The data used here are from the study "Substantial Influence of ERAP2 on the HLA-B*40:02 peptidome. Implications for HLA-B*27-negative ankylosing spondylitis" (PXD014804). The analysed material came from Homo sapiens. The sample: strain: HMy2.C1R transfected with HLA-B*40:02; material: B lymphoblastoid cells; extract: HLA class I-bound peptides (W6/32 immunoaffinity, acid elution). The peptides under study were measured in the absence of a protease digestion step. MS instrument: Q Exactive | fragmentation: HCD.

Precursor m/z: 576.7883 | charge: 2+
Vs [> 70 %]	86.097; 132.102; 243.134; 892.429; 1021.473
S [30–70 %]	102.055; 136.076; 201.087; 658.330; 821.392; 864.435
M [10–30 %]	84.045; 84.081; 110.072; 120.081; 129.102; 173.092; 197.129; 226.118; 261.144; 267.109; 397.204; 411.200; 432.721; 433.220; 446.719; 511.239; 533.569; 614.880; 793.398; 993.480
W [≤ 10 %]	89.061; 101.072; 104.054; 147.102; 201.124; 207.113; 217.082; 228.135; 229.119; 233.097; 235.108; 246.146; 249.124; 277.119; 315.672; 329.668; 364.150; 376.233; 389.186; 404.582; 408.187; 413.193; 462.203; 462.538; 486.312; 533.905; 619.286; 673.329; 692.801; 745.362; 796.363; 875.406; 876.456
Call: FERPQYAEI, very high, 99%
Mods: none; Intensity explained: 76%; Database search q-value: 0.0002; Measured neutral mass: 1151.562 Da; Residues whose order the peaks leave open: F1-E2, P4-Q5
Identified fragments:
86.097  imm(L/I)
892.429  b7
243.134  y2-H2O
1021.473  b8
132.102  y1
821.392  b6
136.076  imm(Y)
658.330  b5
102.055  imm(E)
864.435  a7
201.087  AE internal
446.719  b7++
433.220  b3
120.081  imm(F)
793.398  a6
411.200  b6++
993.480  a8
511.239  b8++
84.045  imm(E-H2O)
173.092  AE-CO internal
226.118  PQ internal
261.144  y2
249.124  a2
876.456  y7
329.668  b5++
235.108  YA internal
277.119  b2
364.150  YAE internal
207.113  YA-CO internal
101.072  imm(Q)
875.406  b7-NH3